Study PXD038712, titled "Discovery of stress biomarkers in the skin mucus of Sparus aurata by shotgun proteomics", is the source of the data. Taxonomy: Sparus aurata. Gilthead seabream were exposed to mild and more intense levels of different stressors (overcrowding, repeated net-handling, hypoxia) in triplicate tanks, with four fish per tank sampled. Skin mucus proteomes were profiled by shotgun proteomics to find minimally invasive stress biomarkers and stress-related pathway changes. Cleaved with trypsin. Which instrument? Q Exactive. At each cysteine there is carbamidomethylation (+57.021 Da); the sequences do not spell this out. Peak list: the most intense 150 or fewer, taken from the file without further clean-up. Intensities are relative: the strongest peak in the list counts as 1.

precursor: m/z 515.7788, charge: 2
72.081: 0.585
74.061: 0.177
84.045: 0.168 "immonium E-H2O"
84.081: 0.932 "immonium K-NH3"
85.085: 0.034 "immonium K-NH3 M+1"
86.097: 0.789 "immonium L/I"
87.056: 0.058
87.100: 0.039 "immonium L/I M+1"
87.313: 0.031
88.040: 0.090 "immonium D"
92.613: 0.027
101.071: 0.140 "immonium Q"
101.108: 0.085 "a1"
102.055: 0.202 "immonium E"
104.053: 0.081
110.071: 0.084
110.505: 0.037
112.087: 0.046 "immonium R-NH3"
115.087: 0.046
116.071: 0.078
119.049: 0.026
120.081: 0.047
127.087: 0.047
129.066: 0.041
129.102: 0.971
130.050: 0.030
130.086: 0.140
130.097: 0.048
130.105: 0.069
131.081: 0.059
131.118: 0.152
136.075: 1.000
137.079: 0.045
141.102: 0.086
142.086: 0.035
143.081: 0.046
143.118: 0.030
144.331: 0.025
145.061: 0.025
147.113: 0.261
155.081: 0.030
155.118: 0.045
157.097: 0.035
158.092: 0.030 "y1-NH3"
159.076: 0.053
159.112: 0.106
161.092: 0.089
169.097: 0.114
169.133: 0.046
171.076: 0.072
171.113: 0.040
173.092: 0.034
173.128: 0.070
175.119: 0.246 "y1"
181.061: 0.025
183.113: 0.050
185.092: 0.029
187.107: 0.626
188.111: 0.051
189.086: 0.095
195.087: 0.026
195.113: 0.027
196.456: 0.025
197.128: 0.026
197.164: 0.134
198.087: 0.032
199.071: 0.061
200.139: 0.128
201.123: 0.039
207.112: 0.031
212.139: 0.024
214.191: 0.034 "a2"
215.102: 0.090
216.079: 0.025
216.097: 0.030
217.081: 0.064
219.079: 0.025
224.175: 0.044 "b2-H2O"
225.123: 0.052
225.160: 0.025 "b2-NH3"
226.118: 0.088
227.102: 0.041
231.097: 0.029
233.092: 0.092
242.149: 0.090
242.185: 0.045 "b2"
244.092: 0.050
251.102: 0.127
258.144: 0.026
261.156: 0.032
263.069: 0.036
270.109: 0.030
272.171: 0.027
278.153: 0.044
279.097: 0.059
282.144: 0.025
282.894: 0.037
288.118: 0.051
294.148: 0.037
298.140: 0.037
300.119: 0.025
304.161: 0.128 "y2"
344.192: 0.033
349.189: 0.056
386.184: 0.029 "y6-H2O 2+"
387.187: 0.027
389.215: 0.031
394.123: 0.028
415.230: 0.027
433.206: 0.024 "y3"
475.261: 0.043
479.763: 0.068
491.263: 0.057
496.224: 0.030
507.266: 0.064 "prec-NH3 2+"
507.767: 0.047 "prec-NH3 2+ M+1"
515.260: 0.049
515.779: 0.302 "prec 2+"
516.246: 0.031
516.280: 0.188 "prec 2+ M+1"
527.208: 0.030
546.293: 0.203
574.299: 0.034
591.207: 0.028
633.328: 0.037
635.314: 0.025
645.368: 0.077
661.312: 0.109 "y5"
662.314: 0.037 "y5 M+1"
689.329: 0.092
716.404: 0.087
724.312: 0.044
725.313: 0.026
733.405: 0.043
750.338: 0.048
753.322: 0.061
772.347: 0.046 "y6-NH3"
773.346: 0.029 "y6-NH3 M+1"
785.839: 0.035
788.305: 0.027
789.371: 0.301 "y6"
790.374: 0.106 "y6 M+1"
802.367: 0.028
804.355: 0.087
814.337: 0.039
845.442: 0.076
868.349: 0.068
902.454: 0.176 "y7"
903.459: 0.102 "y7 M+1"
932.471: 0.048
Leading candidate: KIQDIEER
ID confidence: 0.98
Calculated mass: 1029.5455 Da | Intensity explained: 33% | Bonds covered: 6 of 7 | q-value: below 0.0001 | Residues whose order the peaks leave open: D4-I5
Further peaks fit a co-eluting peptide: YDDM(ox)AAAMK, charge 2, m/z 516.21; its peaks: y1 147.113, y2 278.153, b2 279.097, y3 349.189, b3 394.123, y5 491.263, y7 753.322, y8 868.349